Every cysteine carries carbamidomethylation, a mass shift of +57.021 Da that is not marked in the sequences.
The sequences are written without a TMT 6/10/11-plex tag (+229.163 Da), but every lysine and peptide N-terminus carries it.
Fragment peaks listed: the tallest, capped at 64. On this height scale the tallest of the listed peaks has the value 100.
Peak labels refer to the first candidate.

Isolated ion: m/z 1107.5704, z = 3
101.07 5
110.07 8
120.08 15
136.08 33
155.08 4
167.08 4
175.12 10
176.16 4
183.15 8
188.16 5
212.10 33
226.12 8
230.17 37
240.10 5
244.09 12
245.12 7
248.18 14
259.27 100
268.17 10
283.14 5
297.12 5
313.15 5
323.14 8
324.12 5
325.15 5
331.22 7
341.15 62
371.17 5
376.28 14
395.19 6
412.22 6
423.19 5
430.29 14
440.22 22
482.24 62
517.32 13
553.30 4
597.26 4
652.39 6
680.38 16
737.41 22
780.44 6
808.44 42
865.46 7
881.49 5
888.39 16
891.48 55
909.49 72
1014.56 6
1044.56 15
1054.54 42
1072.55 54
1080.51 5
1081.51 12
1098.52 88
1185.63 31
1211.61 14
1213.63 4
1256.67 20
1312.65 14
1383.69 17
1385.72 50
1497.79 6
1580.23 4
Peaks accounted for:
y1 +R: 175.12
y4 +GYS: 482.24
y5 +D: 597.26
y8 +GYA: 888.39
y10 +PI: 1098.52
y11 +L: 1211.61
y12 +T: 1312.65
y13 +A: 1383.69
b1 +T: 331.22
b2 +V: 430.29
b3 +S: 517.32
b4 +Y: 680.38
b5 +G: 737.41
b6 +A: 808.44
b7 +T: 909.49
b8 +Y: 1072.55
b9 +I: 1185.63
b10 +A: 1256.67
b11 +E: 1385.72
y2-17: 245.12
y10-18: 1080.51
b7-18: 891.48
b8-18: 1054.54
a4: 652.39
a6: 780.44
a7: 881.49
a8: 1044.56
internal PN: 212.10
internal NE: 244.09
internal PIG: 268.17
internal EPN-18: 323.14
internal EPN: 341.15
internal PNEV: 440.22
internal PNEVI: 553.30
Y immonium: 136.08
tag ion: 230.17
Rank 1: TVSYGATYIAEPNEVIATLPIGYADGYSR
Confidence: high
Modifications: only the fixed ones
Elemental formula: C148[13C]4H231N34[15N]O48
Calculated mass: 3319.6815 Da
Error: +2.4 ppm
Intensity explained: 77%
Backbone bonds with an ion: 19 of 28
Protein: Alanine racemase 2 (alr2, P94494)
Position in protein: 269-297
Precursor neutral mass: 3319.689 Da

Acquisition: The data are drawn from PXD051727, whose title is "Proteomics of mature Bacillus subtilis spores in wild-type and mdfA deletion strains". Sampled organism(s): Bacillus subtilis PY79. Sample details: strain: PY79; material: mature spores; extract: high pH reversed-phase peptide fraction; fraction: 5. Enzymatic digestion was performed using trypsin. These spectra were measured on Orbitrap Fusion.